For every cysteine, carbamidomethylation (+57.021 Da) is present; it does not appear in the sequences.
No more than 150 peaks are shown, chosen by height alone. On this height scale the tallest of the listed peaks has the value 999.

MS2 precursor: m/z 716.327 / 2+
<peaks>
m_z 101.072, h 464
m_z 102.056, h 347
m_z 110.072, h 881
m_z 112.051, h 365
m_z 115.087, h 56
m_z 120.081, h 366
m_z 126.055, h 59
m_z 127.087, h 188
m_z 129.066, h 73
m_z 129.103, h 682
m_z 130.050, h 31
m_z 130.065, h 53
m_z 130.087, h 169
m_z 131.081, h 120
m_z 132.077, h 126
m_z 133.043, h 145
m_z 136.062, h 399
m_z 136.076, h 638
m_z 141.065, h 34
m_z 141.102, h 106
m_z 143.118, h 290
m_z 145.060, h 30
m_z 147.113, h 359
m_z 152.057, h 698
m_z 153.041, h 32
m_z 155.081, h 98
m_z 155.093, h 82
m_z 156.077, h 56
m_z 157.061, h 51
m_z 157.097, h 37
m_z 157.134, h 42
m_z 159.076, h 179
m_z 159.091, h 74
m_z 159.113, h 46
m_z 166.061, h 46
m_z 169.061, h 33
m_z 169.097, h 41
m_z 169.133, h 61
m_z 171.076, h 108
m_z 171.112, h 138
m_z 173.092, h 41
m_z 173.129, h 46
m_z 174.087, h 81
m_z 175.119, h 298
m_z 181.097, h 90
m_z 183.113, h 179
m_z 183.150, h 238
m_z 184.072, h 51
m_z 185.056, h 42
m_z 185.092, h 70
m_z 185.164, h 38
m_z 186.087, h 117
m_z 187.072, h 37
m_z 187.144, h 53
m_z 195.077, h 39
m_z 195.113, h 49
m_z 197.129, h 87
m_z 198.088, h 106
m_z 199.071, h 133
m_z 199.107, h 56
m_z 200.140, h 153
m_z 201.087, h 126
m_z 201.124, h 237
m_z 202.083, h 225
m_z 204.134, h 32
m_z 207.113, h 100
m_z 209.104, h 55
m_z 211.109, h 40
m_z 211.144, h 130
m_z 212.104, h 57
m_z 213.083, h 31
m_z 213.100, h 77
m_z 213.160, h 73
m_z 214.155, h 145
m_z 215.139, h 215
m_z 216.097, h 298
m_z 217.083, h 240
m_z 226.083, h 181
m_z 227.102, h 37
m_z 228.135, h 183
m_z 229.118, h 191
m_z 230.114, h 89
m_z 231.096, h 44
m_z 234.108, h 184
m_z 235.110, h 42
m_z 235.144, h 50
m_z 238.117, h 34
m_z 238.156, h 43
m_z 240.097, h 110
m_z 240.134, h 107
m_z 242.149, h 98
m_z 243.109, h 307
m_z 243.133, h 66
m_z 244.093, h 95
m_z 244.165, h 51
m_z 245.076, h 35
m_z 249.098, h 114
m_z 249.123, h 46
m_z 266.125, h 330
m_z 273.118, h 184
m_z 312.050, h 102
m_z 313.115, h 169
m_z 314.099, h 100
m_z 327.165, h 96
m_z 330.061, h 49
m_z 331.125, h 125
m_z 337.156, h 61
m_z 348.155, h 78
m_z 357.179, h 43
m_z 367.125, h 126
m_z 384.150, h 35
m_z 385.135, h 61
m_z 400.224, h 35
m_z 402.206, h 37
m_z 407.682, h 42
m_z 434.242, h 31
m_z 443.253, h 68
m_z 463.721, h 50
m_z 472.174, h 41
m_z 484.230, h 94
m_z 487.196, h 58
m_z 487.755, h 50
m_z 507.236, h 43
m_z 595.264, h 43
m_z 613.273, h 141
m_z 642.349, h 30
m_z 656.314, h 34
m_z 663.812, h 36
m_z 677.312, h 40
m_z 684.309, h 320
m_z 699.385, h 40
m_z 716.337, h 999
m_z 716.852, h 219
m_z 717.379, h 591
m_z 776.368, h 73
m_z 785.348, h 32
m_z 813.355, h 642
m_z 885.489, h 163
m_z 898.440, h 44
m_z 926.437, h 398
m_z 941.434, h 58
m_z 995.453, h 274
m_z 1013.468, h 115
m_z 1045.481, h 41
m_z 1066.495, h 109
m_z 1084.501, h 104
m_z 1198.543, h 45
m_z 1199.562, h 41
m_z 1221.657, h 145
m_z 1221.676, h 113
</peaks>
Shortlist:
- HQAFEAELSANQS - very strong, 99%
PTMs: none
Calculated monoisotopic mass: 1430.6426 Da
Explained intensity: 29%
Backbone bonds with an ion: 10 of 12
Interpreted peaks:
110.07: Imm-H
813.36: b7
101.07: Imm-Q
926.44: b8
120.08: Imm-F
102.06: Imm-E
266.13: b2
684.31: b6
216.10: y2-18
995.45: b9-18
217.08: y2-17
234.11: y2
273.12: internal SAN
613.27: b5
331.13: y3-17
1013.47: b9
249.10: b2-17
1066.50: b10-18
1084.50: b10
484.23: b4
348.16: y3
463.72: b8^2
1198.54: b11
898.44: a8
595.26: b5-18
507.24: b9^2
235.11: y2 13C
663.81: b12^2
656.31: a6

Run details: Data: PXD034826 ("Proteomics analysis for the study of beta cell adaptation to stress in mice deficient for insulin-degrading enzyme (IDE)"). Taxon: Mus musculus. Sample conditions: strain: NOD; material: pancreatic islets. Cleaved with trypsin. Tandem mass spectra were obtained on timsTOF. Multiply charged fragments may be listed at their singly charged m/z, since the data were charge-deconvoluted.